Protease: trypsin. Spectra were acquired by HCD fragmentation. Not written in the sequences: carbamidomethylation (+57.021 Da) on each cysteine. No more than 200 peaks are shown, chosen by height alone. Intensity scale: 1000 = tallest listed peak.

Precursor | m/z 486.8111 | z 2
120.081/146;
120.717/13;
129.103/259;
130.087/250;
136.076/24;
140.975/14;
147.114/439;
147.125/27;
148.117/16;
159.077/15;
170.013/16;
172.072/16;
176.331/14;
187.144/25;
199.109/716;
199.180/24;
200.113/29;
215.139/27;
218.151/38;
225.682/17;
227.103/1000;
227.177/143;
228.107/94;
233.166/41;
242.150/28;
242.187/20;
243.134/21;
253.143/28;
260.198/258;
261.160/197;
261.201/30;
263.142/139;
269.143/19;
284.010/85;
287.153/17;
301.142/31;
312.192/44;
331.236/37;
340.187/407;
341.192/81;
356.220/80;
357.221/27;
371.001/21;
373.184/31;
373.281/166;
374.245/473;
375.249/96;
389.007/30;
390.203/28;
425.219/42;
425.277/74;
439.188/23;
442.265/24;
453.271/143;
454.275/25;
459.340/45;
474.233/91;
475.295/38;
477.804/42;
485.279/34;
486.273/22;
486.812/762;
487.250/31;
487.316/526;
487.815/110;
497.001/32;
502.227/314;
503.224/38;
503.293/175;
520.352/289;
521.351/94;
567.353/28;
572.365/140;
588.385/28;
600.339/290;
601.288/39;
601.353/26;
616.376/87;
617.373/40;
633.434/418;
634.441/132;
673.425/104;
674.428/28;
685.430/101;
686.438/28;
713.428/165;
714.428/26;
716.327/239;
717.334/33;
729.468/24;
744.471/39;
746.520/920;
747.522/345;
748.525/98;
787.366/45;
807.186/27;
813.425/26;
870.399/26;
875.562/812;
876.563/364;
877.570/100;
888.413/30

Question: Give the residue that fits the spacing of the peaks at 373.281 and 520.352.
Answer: Subtraction gives 147.071, which matches the residue mass of phenylalanine (F) (147.068).

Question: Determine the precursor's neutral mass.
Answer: Computed: 971.608 Da. Method: (m/z − 1.00728) × 2.

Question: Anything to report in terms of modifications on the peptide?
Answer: No modification to report.

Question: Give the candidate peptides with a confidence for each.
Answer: PEIIFLLK
Probability correct: 0.99

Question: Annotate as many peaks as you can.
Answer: y1 147.114; y2 260.198; y3 373.281; y4 520.352; y5 633.434; y6 746.520; y7 875.562; b2 227.103; b3 340.187; b4 453.271; b5 600.339; b6 713.428; y1-H2O 129.103; y1-NH3 130.087; y2-H2O 242.187; a2 199.109; a3 312.192; a4 425.277; a6 685.430; parent-H2O++ 477.804; parent++ 486.812; II-CO internal 199.180; EI-CO internal 215.139; II internal 227.177; IF-CO internal 233.166; EI internal 243.134; IF internal 261.160; EII internal 356.220; IIF internal 374.245; immonium F 120.081; y1 13C 148.117; a2 13C 200.113; b2 13C 228.107; y2 13C 261.201; b3 13C 341.192; EII internal 13C 357.221; IIF internal 13C 375.249; b4 13C 454.275; parent++ 13C 487.316; parent++ 13C2 487.815; y4 13C 521.351; y5 13C 634.441; a6 13C 686.438; b6 13C 714.428; y6 13C 747.522; y6 13C2 748.525; y7 13C 876.563; y7 13C2 877.570
Looks chimeric with: TRDEVDATLQIAK, charge 3, m/z 487.26; its peaks: y2 218.151; y3 331.236; b3 373.184; b4 502.227; y6 673.425; b6 716.327; b8 888.413